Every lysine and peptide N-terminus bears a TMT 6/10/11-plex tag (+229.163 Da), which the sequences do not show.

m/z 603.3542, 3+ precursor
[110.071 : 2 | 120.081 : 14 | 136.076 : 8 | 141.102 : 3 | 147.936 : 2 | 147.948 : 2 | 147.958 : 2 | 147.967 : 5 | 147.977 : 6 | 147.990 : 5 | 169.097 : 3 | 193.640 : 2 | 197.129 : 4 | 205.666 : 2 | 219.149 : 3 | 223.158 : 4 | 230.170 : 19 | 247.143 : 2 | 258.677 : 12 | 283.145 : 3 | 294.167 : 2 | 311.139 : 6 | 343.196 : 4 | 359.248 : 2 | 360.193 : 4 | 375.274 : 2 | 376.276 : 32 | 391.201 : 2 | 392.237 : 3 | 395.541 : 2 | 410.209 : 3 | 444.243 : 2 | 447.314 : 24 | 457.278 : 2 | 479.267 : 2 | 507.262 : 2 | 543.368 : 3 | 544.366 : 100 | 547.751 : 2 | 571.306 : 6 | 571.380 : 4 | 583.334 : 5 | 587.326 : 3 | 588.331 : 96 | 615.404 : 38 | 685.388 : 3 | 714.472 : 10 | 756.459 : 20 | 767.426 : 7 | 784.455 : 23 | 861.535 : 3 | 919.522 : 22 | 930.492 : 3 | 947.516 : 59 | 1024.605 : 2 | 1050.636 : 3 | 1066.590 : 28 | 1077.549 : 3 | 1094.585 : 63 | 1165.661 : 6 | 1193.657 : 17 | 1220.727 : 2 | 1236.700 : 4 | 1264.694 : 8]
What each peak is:
ion	m/z
y1	376.276
y2	447.314
y3	544.366
y4	615.404
y5	714.472
y6	861.535
y7	1024.605
y9	1220.727
b1^2	193.640
b3	588.331
b4	685.388
b4^2	343.196
b5	784.455
b6	947.516
b7	1094.585
b8	1193.657
b9	1264.694
y1-17	359.248
b3-17	571.306
b5-17	767.426
b6-17	930.492
a5	756.459
a6	919.522
a7	1066.590
a8	1165.661
a9	1236.700
internal AP-28	141.102
internal AP	169.097
internal PV	197.129
internal FV-28	219.149
internal FV	247.143
internal YF-28	283.145
internal YF	311.139
internal PVY	360.193
internal VYF	410.209
internal PVYF	507.262
imm F	120.081
imm Y	136.076
intact tag	230.170
Best candidate: RSDPVYFVAPAK (very strong)
Monoisotopic mass: 1807.0398 Da
Precursor mass error: +0.5 ppm
Explained intensity: 89%
Stretches of unproven order: S2-D3

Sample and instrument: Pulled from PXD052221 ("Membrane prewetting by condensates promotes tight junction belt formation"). Organism: Canis lupus familiaris. Conditions of this sample: strain: MDCK-II. The digesting enzyme was trypsin. The instrument in this experiment was Orbitrap Fusion Lumos.